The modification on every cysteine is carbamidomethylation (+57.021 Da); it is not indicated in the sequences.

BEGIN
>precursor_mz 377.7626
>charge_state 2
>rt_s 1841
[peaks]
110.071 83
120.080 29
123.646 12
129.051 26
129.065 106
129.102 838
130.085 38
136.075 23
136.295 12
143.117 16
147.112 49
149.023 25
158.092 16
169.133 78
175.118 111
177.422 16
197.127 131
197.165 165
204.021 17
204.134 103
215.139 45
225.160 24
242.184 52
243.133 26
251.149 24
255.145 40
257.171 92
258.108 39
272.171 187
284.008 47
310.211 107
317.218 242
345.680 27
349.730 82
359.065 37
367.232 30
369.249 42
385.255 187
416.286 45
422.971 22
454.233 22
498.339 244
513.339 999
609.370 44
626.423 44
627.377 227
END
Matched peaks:
  513.339 y5+
  129.102 y1-H2O+
  317.218 y3+
  310.211 IPV internal
  204.134 y2+
  257.171 y5++
  242.184 b2+
  147.112 y1+
  416.286 y4+
  626.423 y6+
  369.249 precursor-NH3++
  130.085 y1-NH3+
  367.232 PVLG internal
  225.160 b2-NH3+
Candidate: KIPVLGK 99%
Mods: none
Chemical formula: C36H67N9O8
Theoretical neutral mass: 753.5113 Da
Explained intensity: 56%
Source protein: WD repeat-containing protein 19 (WDR19, Q8NEZ3)

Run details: The biological material was derived from Homo sapiens. Enzyme: trypsin. The spectra were recorded with HCD fragmentation.